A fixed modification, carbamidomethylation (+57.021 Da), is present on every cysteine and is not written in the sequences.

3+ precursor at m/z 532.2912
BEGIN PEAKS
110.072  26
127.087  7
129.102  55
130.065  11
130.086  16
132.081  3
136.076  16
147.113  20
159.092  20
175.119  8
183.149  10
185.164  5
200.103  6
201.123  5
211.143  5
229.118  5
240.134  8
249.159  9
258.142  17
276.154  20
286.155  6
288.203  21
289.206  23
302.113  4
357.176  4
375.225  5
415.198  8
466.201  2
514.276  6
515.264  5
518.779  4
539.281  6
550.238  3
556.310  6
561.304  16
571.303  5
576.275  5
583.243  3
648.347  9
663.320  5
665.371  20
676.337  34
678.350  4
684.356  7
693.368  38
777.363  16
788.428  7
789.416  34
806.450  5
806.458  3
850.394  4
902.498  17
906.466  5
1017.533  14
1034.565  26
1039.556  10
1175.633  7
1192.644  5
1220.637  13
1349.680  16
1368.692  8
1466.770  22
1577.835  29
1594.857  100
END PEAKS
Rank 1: KVEQAHIIDWVEK
Match confidence: confident
Modifications: none
Precursor mass error: +0.2 ppm
Protein match: ATP synthase subunit b (NEMVEDRAFT_v1g203782, A7RXX3)
Observed mass: 1593.852 Da
Fragment assignments: imm H = 110.072 | y1-H2O = 129.102 | y1-NH3 = 130.086 | y1 = 147.113 | imm W = 159.092 | int QA = 200.103 | int VE-CO = 201.123 | b2-NH3 = 211.143 | int VE = 229.118 | y2-H2O = 258.142 | y2 = 276.154 | int WV = 286.155 | int DW = 302.113 | int VEQ = 357.176 | y3 = 375.225 | int IDW = 415.198 | b5-NH3 = 539.281 | b5 = 556.310 | y4 = 561.304 | a6 = 665.371 | y5 = 676.337 | y11++ = 684.356 | b6 = 693.368 | y6 = 789.416 | b7 = 806.450 | y7 = 902.498 | b9-NH3 = 1017.533 | b9 = 1034.565 | y8 = 1039.556 | a10 = 1192.644 | b10 = 1220.637 | y11-H2O = 1349.680 | y12 = 1466.770 | parent = 1594.857

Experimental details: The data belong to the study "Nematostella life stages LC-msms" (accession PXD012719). Derived from Nematostella vectensis. The digestion used trypsin. The experiment used Q Exactive as its mass spectrometer. Multiply charged fragments may be listed at their singly charged m/z, since the data were charge-deconvoluted.